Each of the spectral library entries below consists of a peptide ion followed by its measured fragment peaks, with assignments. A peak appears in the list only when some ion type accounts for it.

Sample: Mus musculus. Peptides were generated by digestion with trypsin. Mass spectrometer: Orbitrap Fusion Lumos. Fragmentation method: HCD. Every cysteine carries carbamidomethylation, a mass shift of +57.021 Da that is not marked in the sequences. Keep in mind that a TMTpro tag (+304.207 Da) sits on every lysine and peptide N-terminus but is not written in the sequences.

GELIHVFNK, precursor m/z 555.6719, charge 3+
1. 110.071: 72 imm. H
2. 120.081: 3 imm. F
3. 209.140: 8 int HV-CO
4. 237.135: 7 int HV
5. 305.215: 9 whole tag
6. 427.757: 48 b5++
7. 451.321: 15 y1
8. 463.289: 2 a2
9. 474.784: 5 y5++
10. 477.292: 9 b6++
11. 491.280: 18 b2
12. 548.337: 2 y2-NH3
13. 565.364: 25 y2
14. 576.371: 5 a3
15. 604.364: 53 b3
16. 689.453: 9 a4
17. 695.407: 3 y3-NH3
18. 712.433: 54 y3
19. 717.448: 100 b4
20. 811.502: 21 y4
21. 826.511: 2 a5
22. 854.507: 7 b5
23. 948.559: 6 y5
Assignment confidence: secure